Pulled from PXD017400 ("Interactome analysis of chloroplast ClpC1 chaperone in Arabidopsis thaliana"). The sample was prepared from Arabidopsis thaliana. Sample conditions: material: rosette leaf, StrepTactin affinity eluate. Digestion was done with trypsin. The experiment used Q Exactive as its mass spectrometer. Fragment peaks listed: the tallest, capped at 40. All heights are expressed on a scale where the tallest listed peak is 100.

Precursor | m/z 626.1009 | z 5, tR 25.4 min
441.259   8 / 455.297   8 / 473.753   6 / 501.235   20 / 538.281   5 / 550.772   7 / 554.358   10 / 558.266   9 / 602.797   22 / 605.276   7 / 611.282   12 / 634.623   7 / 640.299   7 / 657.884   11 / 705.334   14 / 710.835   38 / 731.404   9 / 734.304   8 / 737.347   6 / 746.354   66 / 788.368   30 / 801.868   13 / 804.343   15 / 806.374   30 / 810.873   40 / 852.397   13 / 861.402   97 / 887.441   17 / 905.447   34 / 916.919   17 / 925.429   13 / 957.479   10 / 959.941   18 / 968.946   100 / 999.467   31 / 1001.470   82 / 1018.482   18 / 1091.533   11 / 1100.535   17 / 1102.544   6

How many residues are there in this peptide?
Length: 27 residues.

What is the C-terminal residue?
R, that is, arginine.

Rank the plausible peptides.
HLYSGFTVWVSQTEATDEESAKEEARR
Reliability: 99%

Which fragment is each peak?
{"473.753": "y8^2", "538.281": "y9^2", "558.266": "b5", "602.797": "y10^2", "705.334": "b6", "710.835": "y12^2", "737.347": "y13-H2O^2", "746.354": "y13^2", "788.368": "b7-H2O", "801.868": "y14-H2O^2", "806.374": "b7", "810.873": "y14^2", "852.397": "y15-H2O^2", "861.402": "y15^2", "887.441": "b8-H2O", "905.447": "b8", "916.919": "y16-NH3^2", "925.429": "y16^2", "959.941": "y17-H2O^2", "968.946": "y17^2", "1018.482": "y18^2", "1091.533": "b9"}

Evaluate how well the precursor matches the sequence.
Theoretical m/z = 626.1011, thus error = -0.3 ppm.

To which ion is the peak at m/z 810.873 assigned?
Ion: y14^2. m/z: 810.873. Corresponds to the last 14 residues (EATDEESAKEEARR), charge 2+.

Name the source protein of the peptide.
Probable inactive shikimate kinase like 2, chloroplastic (SKL2, O82290), residues 277 to 303 (shared; other genes: 1).

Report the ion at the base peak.
The m/z 968.946 peak is y17^2, meaning the last 17 residues (SQTEATDEESAKEEARR), charge 2+.